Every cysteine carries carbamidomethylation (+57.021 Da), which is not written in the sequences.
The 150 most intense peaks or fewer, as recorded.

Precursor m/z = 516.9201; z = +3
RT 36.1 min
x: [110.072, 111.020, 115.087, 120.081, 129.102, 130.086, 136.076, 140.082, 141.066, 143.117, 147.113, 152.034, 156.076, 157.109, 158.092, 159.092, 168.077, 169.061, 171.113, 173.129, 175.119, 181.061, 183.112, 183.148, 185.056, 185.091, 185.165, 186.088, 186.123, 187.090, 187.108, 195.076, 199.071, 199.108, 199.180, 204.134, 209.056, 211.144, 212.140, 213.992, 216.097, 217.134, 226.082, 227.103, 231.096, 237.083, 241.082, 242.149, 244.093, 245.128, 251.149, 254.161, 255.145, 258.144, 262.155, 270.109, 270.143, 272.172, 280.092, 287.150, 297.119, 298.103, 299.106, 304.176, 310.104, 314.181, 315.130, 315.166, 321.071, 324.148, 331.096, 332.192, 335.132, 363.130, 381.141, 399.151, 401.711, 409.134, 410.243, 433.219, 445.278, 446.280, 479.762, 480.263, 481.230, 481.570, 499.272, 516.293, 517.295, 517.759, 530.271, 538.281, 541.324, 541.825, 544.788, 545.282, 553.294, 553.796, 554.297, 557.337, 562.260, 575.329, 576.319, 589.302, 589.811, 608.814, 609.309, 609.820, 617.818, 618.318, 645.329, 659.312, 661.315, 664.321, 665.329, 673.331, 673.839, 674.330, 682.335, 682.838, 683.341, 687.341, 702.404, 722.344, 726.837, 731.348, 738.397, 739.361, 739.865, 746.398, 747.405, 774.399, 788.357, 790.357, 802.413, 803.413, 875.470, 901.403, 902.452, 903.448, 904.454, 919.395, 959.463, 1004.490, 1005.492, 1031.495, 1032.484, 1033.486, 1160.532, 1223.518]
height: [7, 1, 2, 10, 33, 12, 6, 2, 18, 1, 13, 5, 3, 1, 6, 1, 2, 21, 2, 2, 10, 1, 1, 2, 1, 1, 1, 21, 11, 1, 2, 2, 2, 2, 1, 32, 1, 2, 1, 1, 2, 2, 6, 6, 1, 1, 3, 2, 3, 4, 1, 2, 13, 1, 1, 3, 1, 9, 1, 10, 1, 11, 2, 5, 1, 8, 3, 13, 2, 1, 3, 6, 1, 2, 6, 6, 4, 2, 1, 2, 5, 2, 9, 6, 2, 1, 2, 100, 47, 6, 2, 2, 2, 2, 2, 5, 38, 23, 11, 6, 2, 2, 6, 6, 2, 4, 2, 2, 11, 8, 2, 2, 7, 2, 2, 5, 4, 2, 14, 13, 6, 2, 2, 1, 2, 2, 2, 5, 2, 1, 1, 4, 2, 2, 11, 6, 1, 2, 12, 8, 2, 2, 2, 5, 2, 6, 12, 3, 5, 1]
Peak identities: y9 2+ = 553.29; y1-H2O = 129.10; y2 = 204.13; y9 2+ isotope = 553.80; b2-NH3 = 169.06; b2 = 186.09; y11 2+ = 682.34; y3-NH3 = 315.17; y1 = 147.11; y11 2+ isotope = 682.84; y1-NH3 = 130.09; y10 2+ = 617.82; b3-NH3 = 298.10; y7 = 802.41; y9 2+ 2nd isotope = 554.30; y2-H2O = 186.12; Imm-F = 120.08; y8 2+ = 479.76; y3-H2O = 314.18; y10 2+ isotope = 618.32; y7 isotope = 803.41; y3 = 332.19; int(NE-H2O) = 226.08; y8 2+ isotope = 480.26; y11 2+ 2nd isotope = 683.34; y5 = 576.32; a2 = 158.09; int(PE) = 227.10; int(FR) = 304.18; y4 = 445.28; y11-H2O 2+ = 673.33; y12 2+ = 739.36; y10-H2O 2+ = 608.81; y7 2+ = 401.71; b3 = 315.13; int(NE) = 244.09; int(EFR) = 433.22; int(NE-CO) = 216.10; y9-NH3 2+ = 544.79; y2-NH3 = 187.11; int(PE-CO) = 199.11; int(LQ) = 242.15; int(RP) = 254.16; y12 2+ isotope = 739.87; int(EEFR) = 562.26; int(EFRP) = 530.27; b3-NH3 isotope = 299.11; y6-H2O = 687.34; b2-H2O = 168.08; y4 isotope = 446.28; b2 isotope = 187.09; b3-H2O = 297.12
Rank 1: ANEEFRPEMLQGK
P(correct): 99%
Modified residues: none; Elemental formula: C66H105N19O22S; Calculated mass: 1547.7402 Da; Precursor mass error: -1.1 ppm; Species: Homo sapiens; Measured neutral mass: 1547.738 Da; Residues the ladder does not order: P7-E8

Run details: Source organism: Homo sapiens. Precursors were fragmented using HCD.